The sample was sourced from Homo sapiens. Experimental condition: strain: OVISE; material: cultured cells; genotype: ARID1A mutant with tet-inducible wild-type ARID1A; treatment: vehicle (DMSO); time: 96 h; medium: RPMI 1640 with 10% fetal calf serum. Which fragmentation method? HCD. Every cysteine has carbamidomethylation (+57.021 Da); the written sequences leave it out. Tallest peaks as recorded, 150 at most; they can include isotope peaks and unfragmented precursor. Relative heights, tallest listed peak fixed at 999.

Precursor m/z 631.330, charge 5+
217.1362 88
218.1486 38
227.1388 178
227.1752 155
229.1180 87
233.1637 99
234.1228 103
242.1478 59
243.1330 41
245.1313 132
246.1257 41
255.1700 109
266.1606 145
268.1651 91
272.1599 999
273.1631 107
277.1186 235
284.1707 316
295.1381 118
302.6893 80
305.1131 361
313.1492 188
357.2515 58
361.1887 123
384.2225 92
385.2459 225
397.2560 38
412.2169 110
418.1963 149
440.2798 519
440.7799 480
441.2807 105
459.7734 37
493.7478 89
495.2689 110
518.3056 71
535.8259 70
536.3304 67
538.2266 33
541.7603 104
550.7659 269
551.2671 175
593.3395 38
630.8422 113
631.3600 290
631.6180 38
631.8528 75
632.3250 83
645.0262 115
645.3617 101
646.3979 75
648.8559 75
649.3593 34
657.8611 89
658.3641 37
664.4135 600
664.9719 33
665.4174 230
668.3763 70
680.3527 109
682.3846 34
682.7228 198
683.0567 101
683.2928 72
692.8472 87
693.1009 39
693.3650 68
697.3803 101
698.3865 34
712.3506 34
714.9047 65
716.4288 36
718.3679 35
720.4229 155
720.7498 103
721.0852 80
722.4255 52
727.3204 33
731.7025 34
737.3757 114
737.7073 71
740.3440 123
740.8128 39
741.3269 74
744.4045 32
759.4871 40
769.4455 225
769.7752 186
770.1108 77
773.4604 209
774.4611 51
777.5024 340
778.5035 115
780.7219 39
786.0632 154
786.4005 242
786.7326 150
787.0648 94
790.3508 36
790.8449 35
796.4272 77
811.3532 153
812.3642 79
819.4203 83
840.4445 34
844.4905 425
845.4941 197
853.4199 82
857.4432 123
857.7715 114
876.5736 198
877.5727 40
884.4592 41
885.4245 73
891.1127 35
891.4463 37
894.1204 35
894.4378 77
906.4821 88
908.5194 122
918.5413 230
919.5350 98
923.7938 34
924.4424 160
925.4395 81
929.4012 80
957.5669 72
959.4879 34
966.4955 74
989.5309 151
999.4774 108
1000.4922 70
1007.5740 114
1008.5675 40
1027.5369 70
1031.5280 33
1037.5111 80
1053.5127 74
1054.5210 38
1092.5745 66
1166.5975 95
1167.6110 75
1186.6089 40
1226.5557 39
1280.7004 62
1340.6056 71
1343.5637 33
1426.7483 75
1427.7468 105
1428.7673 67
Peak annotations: 284.1707: y2, 397.2560: y3, 664.4135: y6, 777.5024: y7, 876.5736: y8, 535.8259: y10++, 593.3395: y11++, 657.8611: y12++, 718.3679: y19+++, 737.3757: y20+++, 819.4203: y22+++, 857.4432: y23+++, 891.1127: y24+++, 272.1599: b3, 385.2459: b4, 697.3803: b7, 266.1606: y2-H2O, 648.8559: y12-H2O++, 680.3527: b7-NH3, 357.2515: a4, 268.1651: internal-LPG, 295.1381: internal-PTN-H2O, 313.1492: internal-PTN, 361.1887: internal-NVF, 412.2169: internal-PTNV, 518.3056: internal-PGLIH, 273.1631: b3 isotope, 536.3304: y10++ isotope, 649.3593: y12-H2O++ isotope, 658.3641: y12++ isotope, 665.4174: y6 isotope, 698.3865: b7 isotope, 737.7073: y20+++ isotope, 778.5035: y7 isotope, 857.7715: y23+++ isotope, 877.5727: y8 isotope, 891.4463: y24+++ isotope
Peptide candidates: {"TAVIPTNVFGPHDNFN[+0.9840]IEDGHVLPGLIHK": "35%", "TAVIPTNVFGPHDN[+0.9840]FNIEDGHVLPGLIHK": "30%", "TAVIPTN[+0.9840]VFGPHDNFNIEDGHVLPGLIHK": "20%", "TAVIPTNVFGPHDNFNIEDGHVLPGLIHK as its M+1 isotope": "15%"}
Protein's organism: Homo sapiens
Observed mass: 3151.614 Da